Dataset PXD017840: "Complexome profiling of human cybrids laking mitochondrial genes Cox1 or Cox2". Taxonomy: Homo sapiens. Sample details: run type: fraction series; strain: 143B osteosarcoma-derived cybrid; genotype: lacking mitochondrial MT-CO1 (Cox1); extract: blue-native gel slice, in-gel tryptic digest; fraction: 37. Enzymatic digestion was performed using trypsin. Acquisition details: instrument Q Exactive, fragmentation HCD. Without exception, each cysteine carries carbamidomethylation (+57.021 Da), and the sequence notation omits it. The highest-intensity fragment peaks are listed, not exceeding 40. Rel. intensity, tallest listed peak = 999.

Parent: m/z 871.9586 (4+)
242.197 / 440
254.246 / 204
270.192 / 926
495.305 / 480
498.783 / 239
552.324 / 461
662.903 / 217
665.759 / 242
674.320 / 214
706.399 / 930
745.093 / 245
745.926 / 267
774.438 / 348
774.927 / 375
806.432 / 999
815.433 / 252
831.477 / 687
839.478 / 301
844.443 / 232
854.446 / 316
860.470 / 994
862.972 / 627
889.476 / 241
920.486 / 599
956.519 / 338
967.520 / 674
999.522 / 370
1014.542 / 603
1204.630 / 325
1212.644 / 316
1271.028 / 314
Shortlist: {"RIPGAGPGPGPGPTFQSADLGPTLM(ox)TRPGQPALTR": "very likely, 90%"}
Modifications: oxidation on M25; Elemental formula: C152H246N46O46S; Precursor error: +0.2 ppm; Cleavages seen: 12 of 34; From protein: Peroxisomal membrane protein PEX13 (PEX13, Q92968); Residues: 16-50; Taxon: Homo sapiens; Precursor neutral mass: 3483.805 Da
Marked peaks:
ion	m/z
y8	839.478
y15(2+)	806.432
y16(2+)	862.972
y17(2+)	920.486
y19(2+)	999.522
b2	270.192
b5	495.305
b6	552.324
b8	706.399
b10	860.470
b12	1014.542
b14	1212.644
y15-64(2+)	774.438
y19-64(2+)	967.520
a2	242.197